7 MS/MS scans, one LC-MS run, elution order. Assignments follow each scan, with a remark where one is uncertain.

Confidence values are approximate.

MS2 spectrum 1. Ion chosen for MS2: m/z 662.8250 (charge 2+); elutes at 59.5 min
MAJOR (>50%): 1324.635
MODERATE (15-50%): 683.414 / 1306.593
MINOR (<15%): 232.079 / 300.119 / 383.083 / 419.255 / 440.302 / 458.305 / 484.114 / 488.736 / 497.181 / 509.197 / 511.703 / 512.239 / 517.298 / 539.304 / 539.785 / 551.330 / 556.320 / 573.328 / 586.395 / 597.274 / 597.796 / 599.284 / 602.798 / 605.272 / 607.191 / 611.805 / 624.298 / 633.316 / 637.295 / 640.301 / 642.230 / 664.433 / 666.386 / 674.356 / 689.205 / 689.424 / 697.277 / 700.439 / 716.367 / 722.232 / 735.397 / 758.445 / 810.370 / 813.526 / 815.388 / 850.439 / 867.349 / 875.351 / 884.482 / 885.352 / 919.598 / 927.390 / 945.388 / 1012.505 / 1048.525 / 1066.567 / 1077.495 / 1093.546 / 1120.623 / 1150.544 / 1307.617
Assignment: NDEELNKLLGR and an aluminium ion in place of three protons (+23.958 Da), position not fixed by the fragments [probable, 90%]
Ions assigned: y4 (458.305), y5 (586.395), y6 (700.439), y7 (813.526), b3 (383.083), b7 (867.349), b10 (1150.544), y6-NH3 (683.414), b5-H2O (607.191), b6-NH3 (722.232), precursor (1324.635)

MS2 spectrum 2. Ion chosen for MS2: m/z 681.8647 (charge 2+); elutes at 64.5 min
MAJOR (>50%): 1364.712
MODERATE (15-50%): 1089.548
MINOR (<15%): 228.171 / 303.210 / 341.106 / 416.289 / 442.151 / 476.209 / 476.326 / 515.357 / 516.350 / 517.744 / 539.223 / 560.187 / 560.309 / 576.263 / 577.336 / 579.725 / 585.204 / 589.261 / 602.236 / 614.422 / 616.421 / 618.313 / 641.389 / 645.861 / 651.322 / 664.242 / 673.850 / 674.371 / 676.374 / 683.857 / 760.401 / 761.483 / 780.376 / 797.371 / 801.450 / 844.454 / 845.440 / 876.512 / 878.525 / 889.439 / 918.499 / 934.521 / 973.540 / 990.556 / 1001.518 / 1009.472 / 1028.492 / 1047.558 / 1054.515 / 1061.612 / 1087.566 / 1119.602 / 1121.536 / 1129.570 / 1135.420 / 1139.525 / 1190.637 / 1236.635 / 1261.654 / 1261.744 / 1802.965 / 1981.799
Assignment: TAAENDFVVLK[Formyl]K [likely, 75%]; TAAENDFVVLKK[Formyl] [unlikely, 15%]
Taxon: Homo sapiens
Ions assigned under the best match: y3 (416.289), y4 (515.357), y5 (614.422), y6 (761.483), y7 (876.512), y8 (990.556), y9 (1119.602), y9^2+ (560.309), y10 (1190.637), y11 (1261.654), b6 (602.236), y8-NH3 (973.540), b6-NH3 (585.204), int NDFV (476.209)

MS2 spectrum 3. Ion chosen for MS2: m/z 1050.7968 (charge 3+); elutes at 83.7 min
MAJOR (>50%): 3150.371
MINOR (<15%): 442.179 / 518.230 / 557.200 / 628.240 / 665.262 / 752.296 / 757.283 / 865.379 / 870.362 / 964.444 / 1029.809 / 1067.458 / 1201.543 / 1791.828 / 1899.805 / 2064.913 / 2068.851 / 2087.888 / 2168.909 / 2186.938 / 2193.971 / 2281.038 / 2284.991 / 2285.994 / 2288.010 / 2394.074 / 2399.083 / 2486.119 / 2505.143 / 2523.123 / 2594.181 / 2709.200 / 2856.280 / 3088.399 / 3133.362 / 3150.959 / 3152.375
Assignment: M[Oxidation]FFDAELSQM[Dioxidation]QTHVSDTSVVLSMDNNR [unlikely, 20%]; MFFDAELSQM[Dioxidation]QTHVSDTSVVLSM[Oxidation]DNNR [unlikely, 10%]; M[Dioxidation]FFDAELSQMQTHVSDTSVVLSM[Oxidation]DNNR [unlikely, 5%]; something else [likely, 65%]
Ions assigned under the best match: y4 (518.230), y19 (2193.971), y20 (2281.038), y21 (2394.074), y22 (2523.123), y23 (2594.181), y24 (2709.200), y25 (2856.280), b3 (442.179), b4 (557.200), b5 (628.240), b6 (757.283), b7 (870.362), y22-H2O (2505.143), b9-H2O (1067.458), b20-NH3 (2284.991), precursor (3150.371)

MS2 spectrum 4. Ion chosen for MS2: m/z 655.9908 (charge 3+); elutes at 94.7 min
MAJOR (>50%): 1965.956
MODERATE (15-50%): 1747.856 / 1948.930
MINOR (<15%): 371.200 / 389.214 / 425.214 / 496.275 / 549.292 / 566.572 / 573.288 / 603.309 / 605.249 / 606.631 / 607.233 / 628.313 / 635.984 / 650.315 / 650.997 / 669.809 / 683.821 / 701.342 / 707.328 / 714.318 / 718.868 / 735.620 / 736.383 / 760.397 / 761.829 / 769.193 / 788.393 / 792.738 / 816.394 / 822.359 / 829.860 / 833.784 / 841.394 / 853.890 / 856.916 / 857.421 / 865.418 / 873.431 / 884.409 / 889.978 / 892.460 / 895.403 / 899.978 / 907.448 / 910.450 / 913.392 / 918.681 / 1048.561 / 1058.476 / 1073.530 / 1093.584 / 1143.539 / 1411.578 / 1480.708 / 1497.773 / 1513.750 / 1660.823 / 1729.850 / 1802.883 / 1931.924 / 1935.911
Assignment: FASFIDKVQFLEQQNK and an aluminium ion in place of three protons (+23.958 Da), position not fixed by the fragments [possible, 40%]; something else [possible, 60%]
Ions assigned: y3 (389.214), y8 (1058.476), y12 (1513.750), y13 (1660.823), y14 (1747.856), y3-H2O (371.200), y7-NH3 (913.392), y14-H2O (1729.850), y14-H2O^2+ (865.418), precursor-NH3^3+ (650.315), precursor (1965.956)

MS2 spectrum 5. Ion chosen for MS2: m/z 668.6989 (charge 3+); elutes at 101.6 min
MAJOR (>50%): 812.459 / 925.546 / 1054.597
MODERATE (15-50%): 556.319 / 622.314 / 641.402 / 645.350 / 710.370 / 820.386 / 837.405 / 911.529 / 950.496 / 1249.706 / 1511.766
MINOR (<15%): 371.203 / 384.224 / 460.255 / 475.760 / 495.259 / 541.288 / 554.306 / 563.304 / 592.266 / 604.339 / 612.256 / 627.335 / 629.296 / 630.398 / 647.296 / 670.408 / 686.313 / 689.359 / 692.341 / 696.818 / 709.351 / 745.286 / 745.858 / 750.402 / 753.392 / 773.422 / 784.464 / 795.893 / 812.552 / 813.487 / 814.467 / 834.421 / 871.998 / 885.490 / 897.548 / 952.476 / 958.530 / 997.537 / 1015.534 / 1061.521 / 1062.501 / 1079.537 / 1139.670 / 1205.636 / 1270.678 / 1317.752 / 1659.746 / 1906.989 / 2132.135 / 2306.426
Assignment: RTLQGLE[Methyl]IELQSQLSM[Oxidation]K [possible, 45%]; RTIQGLE[Methyl]IELQSQLSM[Oxidation]K [possible, 45%]
Ions assigned under the best match: y5 (622.314), y6 (709.351), y7 (837.405), y8 (950.496), y9 (1079.537), y13^2+ (753.392), b5 (556.319), b7 (812.459), b8 (925.546), b9 (1054.597), y6-CH4SO (645.350), y7-NH3 (820.386), y9-CH4SO (1015.534), y9-H2O (1061.521), y9-NH3 (1062.501), a7 (784.464), a8 (897.548)

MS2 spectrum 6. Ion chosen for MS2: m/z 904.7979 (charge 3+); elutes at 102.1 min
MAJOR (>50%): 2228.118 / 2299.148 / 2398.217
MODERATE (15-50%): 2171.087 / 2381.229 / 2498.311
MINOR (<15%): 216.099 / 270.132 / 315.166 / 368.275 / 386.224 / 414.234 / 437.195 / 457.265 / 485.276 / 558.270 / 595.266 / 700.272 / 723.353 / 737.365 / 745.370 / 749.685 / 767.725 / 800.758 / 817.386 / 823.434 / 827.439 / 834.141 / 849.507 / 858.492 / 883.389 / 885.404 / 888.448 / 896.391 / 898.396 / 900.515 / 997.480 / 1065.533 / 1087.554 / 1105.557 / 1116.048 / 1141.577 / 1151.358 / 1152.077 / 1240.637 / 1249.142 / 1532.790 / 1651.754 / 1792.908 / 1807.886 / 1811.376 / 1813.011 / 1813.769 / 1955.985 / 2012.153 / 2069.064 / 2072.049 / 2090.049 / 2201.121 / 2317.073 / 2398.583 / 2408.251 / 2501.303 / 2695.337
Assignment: SQVVAGTNYFIKVHVGDED[Dehydrated]FVHLR [unlikely, 15%]; SQVVAGTNYFIKVHVGD[Dehydrated]EDFVHLR [unlikely, 10%]; SQVVAGTNYFIKVHVGDE[Dehydrated]DFVHLR [unlikely, 10%]; something else [likely, 65%]
Ions assigned under the best match: y13 (1532.790), y14^2+ (823.434), y16 (1955.985), y18 (2171.087), y19 (2228.118), y20 (2299.148), y21 (2398.217), y22^2+ (1249.142), b2 (216.099), b3 (315.166), b4 (414.234), b5 (485.276), y15-NH3^2+ (888.448), y19-H2O^2+ (1105.557), y20-NH3^2+ (1141.577), y21-NH3 (2381.229), y22-NH3^2+ (1240.637)

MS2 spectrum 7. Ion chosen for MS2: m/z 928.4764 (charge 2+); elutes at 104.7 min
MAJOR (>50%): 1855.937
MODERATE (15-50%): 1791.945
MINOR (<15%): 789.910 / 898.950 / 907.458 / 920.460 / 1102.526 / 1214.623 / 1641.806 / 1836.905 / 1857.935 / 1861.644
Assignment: TLQGLEIELQSQLSM[Oxidation]K, carrying a sodium ion in place of a proton (+21.982 Da) at an undetermined site [unlikely, 20%]; TIQGLEIELQSQLSM[Oxidation]K, carrying a sodium ion in place of a proton (+21.982 Da) at an undetermined site [unlikely, 20%]; something else [possible, 60%]
Ions assigned under the best match: y10 (1214.623), y14 (1641.806), precursor (1855.937)

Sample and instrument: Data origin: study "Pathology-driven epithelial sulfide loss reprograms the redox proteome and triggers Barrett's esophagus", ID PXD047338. Taxon: Homo sapiens. Biopsies lysed in HEN buffer with NBF-Cl; persulfidated proteins enriched (dimedone-based switch) or total proteome after methanol/chloroform precipitation; trypsin digestion, HLB desalting; nanoLC C18 gradient, timsTOF Pro 2 PASEF DDA; PEAKS Online. Sample conditions: material: esophageal biopsy. The proteins were cleaved with trypsin. The mass spectrometer used for acquisition was timsTOF Pro 2.